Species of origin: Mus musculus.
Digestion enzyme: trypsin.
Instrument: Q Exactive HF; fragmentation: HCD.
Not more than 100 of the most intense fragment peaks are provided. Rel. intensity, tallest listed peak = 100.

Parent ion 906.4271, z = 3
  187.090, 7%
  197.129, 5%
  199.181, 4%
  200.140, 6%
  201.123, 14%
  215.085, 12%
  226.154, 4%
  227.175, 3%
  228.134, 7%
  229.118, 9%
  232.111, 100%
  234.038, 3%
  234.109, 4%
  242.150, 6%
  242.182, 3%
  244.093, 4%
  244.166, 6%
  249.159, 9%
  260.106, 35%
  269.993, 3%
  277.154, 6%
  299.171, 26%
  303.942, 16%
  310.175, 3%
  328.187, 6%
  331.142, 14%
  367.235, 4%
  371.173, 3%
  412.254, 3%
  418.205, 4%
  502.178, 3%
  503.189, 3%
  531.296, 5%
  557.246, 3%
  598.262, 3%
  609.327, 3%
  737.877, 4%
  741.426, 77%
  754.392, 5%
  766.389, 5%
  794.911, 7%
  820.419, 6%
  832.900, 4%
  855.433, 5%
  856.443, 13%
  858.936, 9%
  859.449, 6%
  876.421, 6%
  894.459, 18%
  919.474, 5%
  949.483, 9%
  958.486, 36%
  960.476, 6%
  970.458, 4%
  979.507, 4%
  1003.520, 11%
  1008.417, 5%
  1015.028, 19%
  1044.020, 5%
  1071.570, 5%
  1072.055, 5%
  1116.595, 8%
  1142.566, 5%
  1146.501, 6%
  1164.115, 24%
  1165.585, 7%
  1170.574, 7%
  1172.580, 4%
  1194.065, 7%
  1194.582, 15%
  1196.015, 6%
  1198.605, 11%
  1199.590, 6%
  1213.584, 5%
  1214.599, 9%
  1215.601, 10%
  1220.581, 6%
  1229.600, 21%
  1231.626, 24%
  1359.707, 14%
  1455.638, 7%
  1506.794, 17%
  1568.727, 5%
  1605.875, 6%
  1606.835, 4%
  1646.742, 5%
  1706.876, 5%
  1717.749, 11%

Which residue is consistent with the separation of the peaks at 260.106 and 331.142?
A gap of 71.036 fits alanine (A), residue mass 71.037.

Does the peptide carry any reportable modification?
Yes, it is modified: carbamidomethylation on C1.

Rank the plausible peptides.
C[Carbamidomethyl]VAGDEESYTVFKDLFDPIIQDR
Certainty: secure, 99%

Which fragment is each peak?
418.205 y3, 531.296 y4, 741.426 y6, 856.443 y7, 1003.520 y8, 1116.595 y9, 1231.626 y10, 1359.707 y11, 1506.794 y12, 1605.875 y13, 1165.585 y19²⁺, 1194.065 y20²⁺, 1229.600 y21²⁺, 260.106 b2, 331.142 b3, 503.189 b5, 1214.599 y10-NH3, 794.911 y13-NH3²⁺, 1220.581 y21-H2O²⁺, 232.111 a2, 199.181 internal II-CO, 201.123 internal TV, 227.175 internal II, 228.134 internal VAG, 229.118 internal DL, 242.150 internal IQ, 244.093 internal QD, 1215.601 y10-NH3 isotope

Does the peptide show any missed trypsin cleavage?
After K13; 1 in total.

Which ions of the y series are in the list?
y3, y4, y6, y7, y8, y9, y10, y11, y12, y13, y19, y20 and y21.